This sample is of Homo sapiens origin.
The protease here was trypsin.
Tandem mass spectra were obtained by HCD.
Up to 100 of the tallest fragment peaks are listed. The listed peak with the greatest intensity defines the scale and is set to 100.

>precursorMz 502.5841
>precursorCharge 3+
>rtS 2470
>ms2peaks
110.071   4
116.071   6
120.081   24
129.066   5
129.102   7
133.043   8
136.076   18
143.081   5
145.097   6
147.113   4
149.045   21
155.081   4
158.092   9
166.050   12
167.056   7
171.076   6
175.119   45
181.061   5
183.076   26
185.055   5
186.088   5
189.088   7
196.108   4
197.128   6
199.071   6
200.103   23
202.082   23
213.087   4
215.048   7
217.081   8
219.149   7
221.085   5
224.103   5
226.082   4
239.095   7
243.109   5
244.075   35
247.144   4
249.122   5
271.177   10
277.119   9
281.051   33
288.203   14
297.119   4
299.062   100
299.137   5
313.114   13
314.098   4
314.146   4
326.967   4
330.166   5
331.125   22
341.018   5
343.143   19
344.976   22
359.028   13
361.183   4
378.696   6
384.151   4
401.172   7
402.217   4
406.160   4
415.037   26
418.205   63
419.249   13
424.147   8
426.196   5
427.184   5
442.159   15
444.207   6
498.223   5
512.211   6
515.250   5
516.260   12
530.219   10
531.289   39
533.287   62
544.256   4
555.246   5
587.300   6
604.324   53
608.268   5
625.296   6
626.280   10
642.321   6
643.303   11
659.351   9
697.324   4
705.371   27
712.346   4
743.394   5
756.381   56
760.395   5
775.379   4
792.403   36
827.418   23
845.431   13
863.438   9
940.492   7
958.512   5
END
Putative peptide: AQNSELASTANMLR (99%)
Formula: C60H104N20O23S
Mass error: +0.1 ppm
Residues whose order the peaks leave open: A1-Q2, S4-E5, N11-M12
Peak assignments:
* 158.092 = y1-NH3
* 175.119 = y1
* 183.076 = b2-NH3
* 200.103 = b2
* 271.177 = y2-NH3
* 288.203 = y2
* 297.119 = b3-NH3
* 313.114 = internal-NSE-H2O
* 314.146 = b3
* 330.166 = internal-SEL
* 331.125 = internal-NSE
* 384.151 = b4-NH3
* 402.217 = y3-NH3
* 444.207 = internal-NSEL
* 512.211 = b5-H2O
* 516.260 = y4-NH3
* 530.219 = b5
* 533.287 = y4
* 587.300 = y5-NH3
* 604.324 = y5
* 625.296 = b6-H2O
* 626.280 = b6-NH3
* 643.303 = b6
* 705.371 = y6
* 775.379 = y7-NH3
* 792.403 = y7
* 845.431 = y8-H2O
* 863.438 = y8
* 958.512 = y9-H2O